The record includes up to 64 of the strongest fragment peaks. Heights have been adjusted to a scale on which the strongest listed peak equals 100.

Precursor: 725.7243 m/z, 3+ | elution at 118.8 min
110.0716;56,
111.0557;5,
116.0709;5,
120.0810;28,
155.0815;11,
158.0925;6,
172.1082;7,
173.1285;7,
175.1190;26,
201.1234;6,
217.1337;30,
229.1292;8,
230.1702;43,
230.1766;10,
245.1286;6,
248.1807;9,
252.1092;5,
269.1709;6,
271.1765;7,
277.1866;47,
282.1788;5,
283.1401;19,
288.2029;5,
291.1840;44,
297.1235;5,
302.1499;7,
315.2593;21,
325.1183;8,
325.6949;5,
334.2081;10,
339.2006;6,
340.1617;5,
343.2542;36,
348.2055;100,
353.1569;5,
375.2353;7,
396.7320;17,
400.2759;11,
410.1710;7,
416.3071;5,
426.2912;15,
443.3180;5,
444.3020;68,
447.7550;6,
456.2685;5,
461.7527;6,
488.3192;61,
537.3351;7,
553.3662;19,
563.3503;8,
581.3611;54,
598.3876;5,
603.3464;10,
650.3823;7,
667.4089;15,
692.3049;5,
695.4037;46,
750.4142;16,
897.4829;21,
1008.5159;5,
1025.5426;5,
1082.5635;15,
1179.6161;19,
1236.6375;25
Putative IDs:
1. [+229.1629]-ITHNPFGPGQFFDLSIR - near certain, 99%
Chemical formula: C99[13C]4H152N25[15N]O26
Theoretical neutral mass: 2174.1476 Da
Precursor error: +1.6 ppm
Explained intensity: 85%
Backbone bonds with an ion: 16 of 16
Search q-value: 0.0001
Taxon: Homo sapiens
Precursor neutral mass: 2174.151 Da
Annotated peaks: {"imm(H)": 110.0716, "imm(F)": 120.0810, "int. GP": 155.0815, "y1-NH3": 158.0925, "int. LS-CO": 173.1285, "y1": 175.1190, "int. LS": 201.1234, "int. PF-CO": 217.1337, "intact tag": 230.1702, "int. PF": 245.1286, "int. HN": 252.1092, "y2-NH3": 271.1765, "b3-H2O 2+": 282.1788, "int. PGQ": 283.1401, "y2": 288.2029, "b3 2+": 291.1840, "int. PFG": 302.1499, "a1": 315.2593, "b4-H2O 2+": 339.2006, "int. GPGQ": 340.1617, "b1": 343.2542, "b4 2+": 348.2055, "int. THN": 353.1569, "y3": 375.2353, "b5 2+": 396.7320, "int. FFD": 410.1710, "a2": 416.3071, "b2-H2O": 426.2912, "b2": 444.3020, "b6-NH3 2+": 461.7527, "y4": 488.3192, "a3": 553.3662, "b3-H2O": 563.3503, "b3": 581.3611, "y5": 603.3464, "a4": 667.4089, "int. PGQFFD": 692.3049, "b4": 695.4037, "y6": 750.4142, "y7": 897.4829, "y8-NH3": 1008.5159, "y8": 1025.5426, "y9": 1082.5635, "y10": 1179.6161, "y11": 1236.6375}

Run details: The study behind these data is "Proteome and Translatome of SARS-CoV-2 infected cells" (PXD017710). Sample origin: Homo sapiens. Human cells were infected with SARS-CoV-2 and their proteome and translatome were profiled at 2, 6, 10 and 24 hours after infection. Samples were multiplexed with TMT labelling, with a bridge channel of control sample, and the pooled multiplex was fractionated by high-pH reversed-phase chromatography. Conditions of this sample: run type: fraction series; material: cells; fraction: 8. The proteins were cleaved with trypsin. The instrument was Q Exactive HF, and the fragmentation method was HCD.